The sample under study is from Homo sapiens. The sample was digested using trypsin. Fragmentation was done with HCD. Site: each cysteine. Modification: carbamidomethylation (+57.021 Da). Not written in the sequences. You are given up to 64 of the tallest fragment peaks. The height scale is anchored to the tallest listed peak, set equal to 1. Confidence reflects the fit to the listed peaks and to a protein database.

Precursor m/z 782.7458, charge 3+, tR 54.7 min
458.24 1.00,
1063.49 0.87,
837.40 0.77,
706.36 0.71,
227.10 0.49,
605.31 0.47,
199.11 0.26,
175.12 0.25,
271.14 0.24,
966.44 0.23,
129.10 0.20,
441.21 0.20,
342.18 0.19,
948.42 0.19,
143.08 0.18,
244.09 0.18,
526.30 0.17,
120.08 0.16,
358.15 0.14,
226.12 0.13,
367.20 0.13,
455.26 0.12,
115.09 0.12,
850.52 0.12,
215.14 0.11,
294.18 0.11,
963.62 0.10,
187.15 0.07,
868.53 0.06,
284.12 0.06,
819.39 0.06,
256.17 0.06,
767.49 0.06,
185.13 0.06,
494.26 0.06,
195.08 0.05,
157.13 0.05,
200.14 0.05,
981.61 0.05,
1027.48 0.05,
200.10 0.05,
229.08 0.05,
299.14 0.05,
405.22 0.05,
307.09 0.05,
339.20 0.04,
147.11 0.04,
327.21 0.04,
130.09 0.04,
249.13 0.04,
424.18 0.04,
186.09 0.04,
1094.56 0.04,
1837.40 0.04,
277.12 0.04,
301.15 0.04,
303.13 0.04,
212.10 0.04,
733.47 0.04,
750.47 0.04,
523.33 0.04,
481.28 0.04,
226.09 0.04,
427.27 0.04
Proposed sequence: AAQALAKLTITSNPEMTFPGER
Confidence: 99%
Mods: none
Theoretical neutral mass: 2345.2049 Da
Mass error: +4.5 ppm
Protein: Protein unc-45 homolog A (UNC45A, Q9H3U1)
Organism: Homo sapiens
Precursor neutral mass: 2345.216 Da
Marked peaks:
458.24 1.00 "y4",
1063.49 0.87 "y9",
837.40 0.77 "y7",
706.36 0.71 "y6",
227.10 0.49 "int(PE)",
605.31 0.47 "y5",
199.11 0.26 "int(PE-CO)",
175.12 0.25 "y1",
271.14 0.24 "b3",
966.44 0.23 "y8",
129.10 0.20 "?",
441.21 0.20 "y4-NH3",
342.18 0.19 "b4",
948.42 0.19 "y8-H2O",
143.08 0.18 "b2",
244.09 0.18 "?",
526.30 0.17 "b6",
120.08 0.16 "Imm-F",
358.15 0.14 "int(PEM)",
226.12 0.13 "?",
367.20 0.13 "?",
455.26 0.12 "b5",
115.09 0.12 "a2",
850.52 0.12 "b9-H2O",
215.14 0.11 "int(LT)",
294.18 0.11 "?",
963.62 0.10 "?",
187.15 0.07 "int(LT-CO)",
868.53 0.06 "b9",
284.12 0.06 "int(PGE)",
819.39 0.06 "y7-H2O",
256.17 0.06 "int(ALA)",
767.49 0.06 "b8",
185.13 0.06 "int(AL)",
494.26 0.06 "?",
195.08 0.05 "?",
157.13 0.05 "int(AL-CO)",
200.14 0.05 "int(AK)",
981.61 0.05 "b10",
1027.48 0.05 "?",
200.10 0.05 "int(AQ)",
229.08 0.05 "?",
299.14 0.05 "int(SNP)",
405.22 0.05 "?",
307.09 0.05 "?",
339.20 0.04 "?",
147.11 0.04 "?",
327.21 0.04 "?",
130.09 0.04 "?",
249.13 0.04 "int(TF)",
424.18 0.04 "?",
186.09 0.04 "?",
1094.56 0.04 "?",
1837.40 0.04 "?",
277.12 0.04 "?",
301.15 0.04 "?",
303.13 0.04 "int(TSN)",
212.10 0.04 "int(NP)",
733.47 0.04 "?",
750.47 0.04 "?",
523.33 0.04 "?",
481.28 0.04 "?",
226.09 0.04 "?",
427.27 0.04 "a5"